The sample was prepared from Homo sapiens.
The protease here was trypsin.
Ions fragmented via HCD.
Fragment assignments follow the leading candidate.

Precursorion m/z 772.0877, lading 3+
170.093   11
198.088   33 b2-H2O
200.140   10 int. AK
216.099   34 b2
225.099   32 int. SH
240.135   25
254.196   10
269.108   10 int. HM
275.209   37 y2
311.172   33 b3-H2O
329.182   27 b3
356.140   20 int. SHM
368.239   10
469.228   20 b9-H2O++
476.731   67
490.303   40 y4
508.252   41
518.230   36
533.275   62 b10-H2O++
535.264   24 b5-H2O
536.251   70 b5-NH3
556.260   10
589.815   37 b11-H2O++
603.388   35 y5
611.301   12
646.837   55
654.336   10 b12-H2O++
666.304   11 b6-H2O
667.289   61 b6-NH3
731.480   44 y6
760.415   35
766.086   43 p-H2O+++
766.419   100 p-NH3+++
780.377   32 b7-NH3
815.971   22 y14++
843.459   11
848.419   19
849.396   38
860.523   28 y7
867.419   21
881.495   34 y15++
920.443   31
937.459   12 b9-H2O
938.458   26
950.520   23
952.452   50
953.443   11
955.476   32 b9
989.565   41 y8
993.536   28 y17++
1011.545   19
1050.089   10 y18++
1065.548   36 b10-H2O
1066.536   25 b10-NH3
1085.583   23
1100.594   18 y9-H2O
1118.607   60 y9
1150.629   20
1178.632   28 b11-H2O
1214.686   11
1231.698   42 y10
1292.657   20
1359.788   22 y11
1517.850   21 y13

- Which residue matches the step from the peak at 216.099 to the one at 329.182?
  That is a gap of 113.083, so it matches leucine or isoleucine (L/I) (residue mass 113.084).

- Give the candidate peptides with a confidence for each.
  #1 QSLSHMLSAKLEEEKLSQKK, 99%

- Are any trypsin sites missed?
  3; cleavage was missed after K10, K15 and K19.

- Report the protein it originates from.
  Coatomer subunit beta (COPB1, P53618), residues 637 to 656.

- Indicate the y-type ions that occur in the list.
  y2, y4, y5, y6, y7, y8, y9, y10, y11, y13, y14, y15, y17 and y18.